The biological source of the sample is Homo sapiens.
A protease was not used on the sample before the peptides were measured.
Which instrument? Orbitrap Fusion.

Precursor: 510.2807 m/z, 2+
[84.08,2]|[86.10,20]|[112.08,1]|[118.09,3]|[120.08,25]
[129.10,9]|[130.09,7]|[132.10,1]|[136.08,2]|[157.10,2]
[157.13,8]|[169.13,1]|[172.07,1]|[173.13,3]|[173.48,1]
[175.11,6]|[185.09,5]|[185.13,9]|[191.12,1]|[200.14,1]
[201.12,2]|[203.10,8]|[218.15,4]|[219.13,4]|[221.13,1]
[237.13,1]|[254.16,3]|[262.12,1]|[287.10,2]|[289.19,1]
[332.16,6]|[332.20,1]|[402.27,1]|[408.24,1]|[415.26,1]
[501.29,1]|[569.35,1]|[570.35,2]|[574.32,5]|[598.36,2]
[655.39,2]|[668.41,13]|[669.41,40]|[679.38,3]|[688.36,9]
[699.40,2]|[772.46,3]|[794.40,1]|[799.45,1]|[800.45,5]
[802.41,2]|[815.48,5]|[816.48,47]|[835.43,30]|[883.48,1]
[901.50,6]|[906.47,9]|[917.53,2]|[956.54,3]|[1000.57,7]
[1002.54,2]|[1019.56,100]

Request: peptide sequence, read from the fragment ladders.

Precursor at m/z 510.2807 and 2+, hence neutral mass 1018.547 Da.

y ladder (C-terminus first), start = water + proton (19.018):
y2 218.15: +199.13 = a gap consistent with A + K
y3 289.19: +71.04 = A
y4 402.27: +113.08 = L/I
y6 574.32: +172.05 = a gap consistent with D + G
y7 688.36: +114.04 = N
y8 835.43: +147.07 = F
y9 906.47: +71.04 = A
Taking the last y ion from MH+ leaves 113.08 = L/I

For the b series, read from the N-terminus and start from a proton (1.007):
b2 185.13: +184.12 = a gap consistent with A + L/I
b3 332.20: +147.07 = F
b(n) 802.41: +470.21 = a gap that this step does not resolve
From the last b ion up to MH+ less water: 199.13 = a gap consistent with A + K

Together the steps give LAFN(172.05 Da)LA(199.13 Da), with each open stretch written as its mass. Read L as L or I.

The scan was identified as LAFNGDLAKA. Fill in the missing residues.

172.05 Da is GD, whose residues add up to 172.048.
199.13 Da is KA, whose residues add up to 199.132.
Whole peptide: calculated 1018.545 Da, measured 1018.547.

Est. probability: 99%
Peak identities: 1019.56 is precursor+ | 835.43 is y8+ | 120.08 is imm. F | 86.10 is imm. L/I | 185.13 is b2+ | 906.47 is y9+ | 688.36 is y7+ | 157.13 is a2+ | 574.32 is y6+ | 218.15 is y2+ | 84.08 is imm. K-NH3 | 287.10 is int(NGD) | 201.12 is y2-NH3+ | 802.41 is b8+ | 289.19 is y3+ | 200.14 is y2-H2O+ | 402.27 is y4+ | 332.20 is b3+
Likely also present: TTFPRPVTV, charge 2, m/z 509.29; its peaks: 118.09 is y1+ | 203.10 is b2+ | 219.13 is y2+ | 415.26 is y4+ | 668.41 is y6+ | 799.45 is b7+ | 815.48 is y7+